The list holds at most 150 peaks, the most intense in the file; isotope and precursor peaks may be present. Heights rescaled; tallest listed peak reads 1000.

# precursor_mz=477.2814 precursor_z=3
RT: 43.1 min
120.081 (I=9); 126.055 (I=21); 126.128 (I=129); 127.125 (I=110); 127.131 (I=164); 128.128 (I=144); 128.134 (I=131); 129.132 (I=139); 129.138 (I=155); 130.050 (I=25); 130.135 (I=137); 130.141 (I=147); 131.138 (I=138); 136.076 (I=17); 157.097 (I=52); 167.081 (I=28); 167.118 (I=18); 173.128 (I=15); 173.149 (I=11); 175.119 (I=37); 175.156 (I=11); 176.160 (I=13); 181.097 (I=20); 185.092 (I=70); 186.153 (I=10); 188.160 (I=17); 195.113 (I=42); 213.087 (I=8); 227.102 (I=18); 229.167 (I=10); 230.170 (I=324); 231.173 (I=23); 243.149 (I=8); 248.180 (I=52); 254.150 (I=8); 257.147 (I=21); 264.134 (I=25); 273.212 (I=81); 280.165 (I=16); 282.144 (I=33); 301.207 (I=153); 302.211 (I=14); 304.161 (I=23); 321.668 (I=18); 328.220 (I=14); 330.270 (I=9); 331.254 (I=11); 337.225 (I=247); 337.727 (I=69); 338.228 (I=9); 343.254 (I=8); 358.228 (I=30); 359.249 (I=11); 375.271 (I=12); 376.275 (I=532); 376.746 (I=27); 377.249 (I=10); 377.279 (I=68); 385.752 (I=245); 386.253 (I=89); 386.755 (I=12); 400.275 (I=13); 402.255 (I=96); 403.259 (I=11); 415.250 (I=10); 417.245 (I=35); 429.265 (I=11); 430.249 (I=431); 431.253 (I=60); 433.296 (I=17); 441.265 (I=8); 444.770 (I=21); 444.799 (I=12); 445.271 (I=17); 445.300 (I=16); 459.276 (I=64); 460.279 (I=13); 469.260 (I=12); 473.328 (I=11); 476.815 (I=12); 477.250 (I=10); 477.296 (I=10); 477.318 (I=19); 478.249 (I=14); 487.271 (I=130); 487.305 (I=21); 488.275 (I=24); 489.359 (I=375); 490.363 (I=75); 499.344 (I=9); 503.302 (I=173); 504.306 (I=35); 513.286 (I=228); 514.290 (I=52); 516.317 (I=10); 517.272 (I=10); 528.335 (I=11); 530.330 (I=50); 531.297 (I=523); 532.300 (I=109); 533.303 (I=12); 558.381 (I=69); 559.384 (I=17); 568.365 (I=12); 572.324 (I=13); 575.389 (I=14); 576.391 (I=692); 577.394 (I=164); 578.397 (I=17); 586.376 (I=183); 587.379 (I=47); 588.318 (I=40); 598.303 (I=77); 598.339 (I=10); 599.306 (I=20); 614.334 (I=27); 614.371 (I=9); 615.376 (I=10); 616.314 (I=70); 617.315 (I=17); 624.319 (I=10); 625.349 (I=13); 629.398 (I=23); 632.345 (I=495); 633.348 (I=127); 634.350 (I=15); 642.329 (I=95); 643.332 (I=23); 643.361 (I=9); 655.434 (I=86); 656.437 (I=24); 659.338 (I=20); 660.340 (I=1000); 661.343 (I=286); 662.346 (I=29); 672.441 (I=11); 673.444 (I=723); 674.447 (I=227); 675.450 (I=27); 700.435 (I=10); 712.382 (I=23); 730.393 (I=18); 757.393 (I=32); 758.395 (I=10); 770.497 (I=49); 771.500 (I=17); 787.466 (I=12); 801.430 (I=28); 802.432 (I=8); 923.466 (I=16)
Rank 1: [TMT6plex]-AETEPPSLK[TMT6plex]
P(correct): 99%
Alternative assignments: none found
Formula: C58[13C]8H110N12[15N]2O20; Precursor error: -0.4 ppm; Bonds covered: 8 of 8; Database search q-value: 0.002; Order taken from the database: none
Peak assignments:
- 376.275: y1
- 489.359: y2
- 576.391: y3
- 673.444: y4
- 337.225: y4^2
- 770.497: y5
- 385.752: y5^2
- 301.207: b1
- 430.249: b2
- 531.297: b3
- 660.340: b4
- 757.393: b5
- 359.249: y1-NH3
- 558.381: y3-H2O
- 655.434: y4-H2O
- 328.220: y4-H2O^2
- 376.746: y5-H2O^2
- 441.265: y6-H2O^2
- 513.286: b3-H2O
- 642.329: b4-H2O
- 923.466: b7-H2O
- 273.212: a1
- 402.255: a2
- 503.302: a3
- 632.345: a4
- 157.097: PS-CO internal
- 167.081: PS-H2O internal
- 167.118: PP-CO internal
- 185.092: PS internal
- 195.113: PP internal
- 227.102: EP internal
- 264.134: PPS-H2O internal
- 282.144: PPS internal
- 230.170: whole tag
- 126.128: tag reporter
- 127.125: tag reporter
- 127.131: tag reporter
- 128.128: tag reporter
- 128.134: tag reporter
- 129.132: tag reporter
- 129.138: tag reporter
- 130.135: tag reporter
- 130.141: tag reporter
- 131.138: tag reporter
- 231.173: whole tag+i
- 302.211: b1+i
- 337.727: y4^2+i
- 338.228: y4^2+2i
- 377.249: y5-H2O^2+i
- 377.279: y1+i
- 386.253: y5^2+i
- 386.755: y5^2+2i
- 403.259: a2+i
- 431.253: b2+i
- 490.363: y2+i
- 504.306: a3+i
- 514.290: b3-H2O+i
- 532.300: b3+i
- 533.303: b3+2i
- 559.384: y3-H2O+i
- 577.394: y3+i
- 578.397: y3+2i
- 633.348: a4+i
- 634.350: a4+2i
- 643.332: b4-H2O+i
- 656.437: y4-H2O+i
- 661.343: b4+i
- 662.346: b4+2i
- 674.447: y4+i
- 675.450: y4+2i
- 758.395: b5+i
- 771.500: y5+i

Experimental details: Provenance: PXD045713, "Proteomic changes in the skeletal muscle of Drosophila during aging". This one is from Drosophila melanogaster. Conditions of this sample: run type: fraction series; strain: w1118; material: thorax (skeletal muscle), male; mixed conditions: age 1 week and 8 weeks; fraction: 9. Digestion was done with trypsin. Instrument: Orbitrap Fusion; fragmentation: HCD.